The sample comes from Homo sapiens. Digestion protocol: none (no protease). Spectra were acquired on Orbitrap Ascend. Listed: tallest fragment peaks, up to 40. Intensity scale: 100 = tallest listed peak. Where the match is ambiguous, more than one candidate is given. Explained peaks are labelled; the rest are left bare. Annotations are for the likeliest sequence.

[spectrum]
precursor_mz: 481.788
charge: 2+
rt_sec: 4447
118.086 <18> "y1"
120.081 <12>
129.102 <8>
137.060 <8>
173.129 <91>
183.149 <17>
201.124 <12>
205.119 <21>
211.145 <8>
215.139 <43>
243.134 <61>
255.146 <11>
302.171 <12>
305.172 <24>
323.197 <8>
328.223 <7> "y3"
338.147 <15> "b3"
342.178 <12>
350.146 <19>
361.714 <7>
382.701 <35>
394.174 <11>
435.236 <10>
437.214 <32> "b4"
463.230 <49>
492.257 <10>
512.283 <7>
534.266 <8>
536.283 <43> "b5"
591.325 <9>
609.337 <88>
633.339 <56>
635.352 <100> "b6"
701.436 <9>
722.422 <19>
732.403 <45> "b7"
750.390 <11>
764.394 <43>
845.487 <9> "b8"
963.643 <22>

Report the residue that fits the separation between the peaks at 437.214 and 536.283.
The difference is 99.069, which corresponds to valine (V), residue mass 99.068.

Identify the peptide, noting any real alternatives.
AEHVVVPIV
Confidence: 0.99
Likely co-fragmented peptide: LEIPAVSHV (2+, m/z 482.78): 243.134 = b2; 255.146 = y2; 342.178 = y3; 512.283 = y5; 609.337 = y6; 722.422 = y7